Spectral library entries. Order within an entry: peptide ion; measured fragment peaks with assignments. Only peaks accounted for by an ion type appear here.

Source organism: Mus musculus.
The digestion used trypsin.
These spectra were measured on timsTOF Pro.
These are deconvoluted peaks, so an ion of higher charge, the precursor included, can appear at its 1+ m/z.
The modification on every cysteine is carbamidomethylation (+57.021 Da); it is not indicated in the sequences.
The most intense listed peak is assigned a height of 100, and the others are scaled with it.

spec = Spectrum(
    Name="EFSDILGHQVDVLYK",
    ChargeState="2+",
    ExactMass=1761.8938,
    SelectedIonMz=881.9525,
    ms2=[
    (310.172,18,"y2"),
    (423.260,17,"y3"),
    (479.175,7,"b4"),
    (577.808,7,"y10-NH3^2"),
    (586.334,19,"y10^2"),
    (700.386,8,"y12^2"),
    (744.346,9,"b7-H2O"),
    (864.474,11,"y7"),
    (899.432,12,"b8"),
    (1058.561,20,"y9"),
    (1633.851,22,"y14"),
    (1762.901,100,"parent")
]
)
How sure: very high, 99%